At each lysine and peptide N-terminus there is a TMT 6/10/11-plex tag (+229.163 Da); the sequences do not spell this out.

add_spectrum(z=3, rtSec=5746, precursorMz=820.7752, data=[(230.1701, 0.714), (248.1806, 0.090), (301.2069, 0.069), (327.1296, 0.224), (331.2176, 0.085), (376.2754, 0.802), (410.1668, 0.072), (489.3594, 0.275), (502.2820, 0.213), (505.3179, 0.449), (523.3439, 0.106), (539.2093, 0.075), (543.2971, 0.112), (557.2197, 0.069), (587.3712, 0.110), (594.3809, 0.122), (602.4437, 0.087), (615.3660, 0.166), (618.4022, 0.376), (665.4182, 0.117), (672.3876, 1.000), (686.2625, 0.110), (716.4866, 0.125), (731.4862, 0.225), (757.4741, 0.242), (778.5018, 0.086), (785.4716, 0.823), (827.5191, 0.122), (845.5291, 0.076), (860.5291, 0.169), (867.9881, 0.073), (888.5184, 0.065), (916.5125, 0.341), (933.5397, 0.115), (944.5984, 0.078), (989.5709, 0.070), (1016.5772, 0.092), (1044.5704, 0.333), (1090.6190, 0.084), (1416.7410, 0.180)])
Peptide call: AGGSLGLMQPGGDTEELLEK
Confidence: high, 99%
Alternative assignments: none found
Calculated mass: 2459.2983 Da | Precursor mass error: +2.2 ppm | Matched intensity: 78% | Bond coverage: 14 of 19 | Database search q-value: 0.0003 | Measured neutral mass: 2459.304 Da | Stretches of unproven order: G2-S4, P10-D13
Ion assignments: cleaved tag = 230.1701 | b_1 = 301.2069 | int. PGGD = 327.1296 | y_1 = 376.2754 | b_4 = 502.2820 | y_2 = 505.3179 | int. PGGDTE = 557.2197 | a_5 = 587.3712 | b_5 = 615.3660 | y_3 = 618.4022 | b_6 = 672.3876 | y_4 = 731.4862 | a_7 = 757.4741 | b_7 = 785.4716 | y_5 = 860.5291 | a_8 = 888.5184 | b_8 = 916.5125 | y_6 = 989.5709 | a_9 = 1016.5772 | b_9 = 1044.5704 | y_7 = 1090.6190 | y_11 = 1416.7410

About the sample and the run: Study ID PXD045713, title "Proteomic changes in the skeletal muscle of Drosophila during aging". Organism(s): Drosophila melanogaster. Recorded for this sample: run type: fraction series; strain: w1118; material: thorax (skeletal muscle), male; mixed conditions: age 1 week and 8 weeks; fraction: 14. The digestion used trypsin. The mass spectrometer used was Orbitrap Fusion, with HCD as the fragmentation method.